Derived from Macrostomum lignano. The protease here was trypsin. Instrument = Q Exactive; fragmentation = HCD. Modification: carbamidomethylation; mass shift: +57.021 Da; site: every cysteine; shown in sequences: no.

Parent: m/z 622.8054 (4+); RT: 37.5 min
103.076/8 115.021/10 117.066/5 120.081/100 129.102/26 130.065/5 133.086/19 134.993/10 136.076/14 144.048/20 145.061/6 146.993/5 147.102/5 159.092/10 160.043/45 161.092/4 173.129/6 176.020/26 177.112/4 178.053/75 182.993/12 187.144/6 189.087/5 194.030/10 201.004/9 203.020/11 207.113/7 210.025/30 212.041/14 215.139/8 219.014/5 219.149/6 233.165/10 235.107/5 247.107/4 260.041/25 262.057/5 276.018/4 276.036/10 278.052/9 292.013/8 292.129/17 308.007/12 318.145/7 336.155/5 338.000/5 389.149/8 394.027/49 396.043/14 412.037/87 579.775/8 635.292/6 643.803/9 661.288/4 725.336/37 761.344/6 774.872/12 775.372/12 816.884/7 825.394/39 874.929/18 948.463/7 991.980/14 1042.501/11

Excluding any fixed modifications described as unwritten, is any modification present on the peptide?
Nope.

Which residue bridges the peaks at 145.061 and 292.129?
The distance between the peaks is 147.068, which fits the residue mass of phenylalanine (F), 147.068.

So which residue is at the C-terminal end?
That is lysine (K).

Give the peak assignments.
117.066 a2, 120.081 Imm-F, 129.102 y1-H2O, 136.076 Imm-Y, 145.061 b2, 292.129 b3, 318.145 internal TSF-H2O, 336.155 internal TSF, 579.775 y9^2, 635.292 y10-NH3^2, 643.803 y10^2, 725.336 y11^2, 774.872 y12^2, 775.372 y12^2 isotope, 816.884 y13-NH3^2, 825.394 y13^2, 874.929 y14^2, 948.463 y15^2, 991.980 y16^2, 1042.501 y17^2

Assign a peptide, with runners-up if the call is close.
SGFITSFVTVYQGEESRRCHK (firm)